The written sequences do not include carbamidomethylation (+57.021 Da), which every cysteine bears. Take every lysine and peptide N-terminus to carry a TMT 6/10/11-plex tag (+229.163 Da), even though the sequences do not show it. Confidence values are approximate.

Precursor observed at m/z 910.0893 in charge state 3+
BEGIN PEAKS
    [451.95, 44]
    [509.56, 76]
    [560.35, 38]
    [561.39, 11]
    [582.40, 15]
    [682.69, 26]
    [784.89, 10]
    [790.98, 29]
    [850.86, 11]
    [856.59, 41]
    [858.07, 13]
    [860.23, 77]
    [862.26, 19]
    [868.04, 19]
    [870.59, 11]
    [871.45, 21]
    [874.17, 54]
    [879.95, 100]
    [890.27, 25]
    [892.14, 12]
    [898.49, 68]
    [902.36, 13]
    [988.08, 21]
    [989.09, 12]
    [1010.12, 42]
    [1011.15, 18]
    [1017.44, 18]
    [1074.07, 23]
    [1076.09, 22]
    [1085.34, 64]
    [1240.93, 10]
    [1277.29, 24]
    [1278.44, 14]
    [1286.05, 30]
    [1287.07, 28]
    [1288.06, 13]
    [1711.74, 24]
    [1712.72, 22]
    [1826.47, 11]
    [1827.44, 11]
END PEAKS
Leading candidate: ECCHGDLLECADDRADLAK and a sodium ion in place of a proton (+21.982 Da), position not fixed by the fragments (confidence 0.40); something else (confidence 0.60)
Observed mass: 2727.246 Da
Fragment annotation:
451.95: y6++
509.56: y7++
560.35: y3
561.39: y3 iso1
682.69: y10++
790.98: y18+++
850.86: y13-H2O++
856.59: b12++
860.23: y13++
902.36: y6
1010.12: b6
1011.15: b6 iso1
1017.44: y7
1076.09: b16-H2O++
1085.34: b16++
1711.74: b12
1712.72: b12 iso1
1826.47: b13
1827.44: b13 iso1

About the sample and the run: Species: Homo sapiens. Sample conditions: run type: fraction series; material: hiPSC-derived pancreatic endocrine cells and adult pancreatic islets (mixed in TMT pool); extract: basic pH reversed-phase peptide fraction. For digestion, trypsin was used. Instrument used: Orbitrap Fusion. Fragmentation used: CID. Fragment m/z values are accurate only to about 0.5.